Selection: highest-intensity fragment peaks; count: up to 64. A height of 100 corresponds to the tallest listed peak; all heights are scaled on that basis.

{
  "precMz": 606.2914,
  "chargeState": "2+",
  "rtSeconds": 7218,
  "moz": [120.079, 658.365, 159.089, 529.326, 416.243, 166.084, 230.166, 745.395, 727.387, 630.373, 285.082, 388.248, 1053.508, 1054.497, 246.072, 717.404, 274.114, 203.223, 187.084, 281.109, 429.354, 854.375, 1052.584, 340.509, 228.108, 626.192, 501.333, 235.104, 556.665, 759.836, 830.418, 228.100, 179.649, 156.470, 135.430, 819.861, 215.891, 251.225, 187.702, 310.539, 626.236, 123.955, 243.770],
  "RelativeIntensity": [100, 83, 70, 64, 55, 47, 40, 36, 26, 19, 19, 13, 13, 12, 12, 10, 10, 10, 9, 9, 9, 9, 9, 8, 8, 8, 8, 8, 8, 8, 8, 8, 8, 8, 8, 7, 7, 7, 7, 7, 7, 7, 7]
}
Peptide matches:
1. [TMT6plex]-WLESWDF 0.99
Mods: a TMT 6/10/11-plex tag on the N-terminus
Elemental formula: C57[13C]4H79N10[15N]O15
Calculated monoisotopic mass: 1210.5862 Da
Share of listed intensity explained: 71%
Bonds covered: 6 of 6
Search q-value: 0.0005
Protein's organism: Mus musculus
Measured neutral mass: 1210.568 Da
Fragment ions: imm F = 120.08, b3 = 658.37, imm W = 159.09, b2 = 529.33, b1 = 416.24, y1 = 166.08, intact tag = 230.17, b4 = 745.40, b4-H2O = 727.39, a3 = 630.37, a1 = 388.25, a4 = 717.40, int SW = 274.11, y2 = 281.11, a2 = 501.33

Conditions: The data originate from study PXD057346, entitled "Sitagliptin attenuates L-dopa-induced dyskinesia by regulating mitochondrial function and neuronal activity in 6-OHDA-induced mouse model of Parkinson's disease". The biological source of the sample is Mus musculus. Sample details: run type: fraction series; material: striatum; mixed conditions: vehicle + L-dopa and sitagliptin + L-dopa; fraction: fraction 01. The protease here was trypsin. Acquired on Orbitrap Exploris 240 with HCD.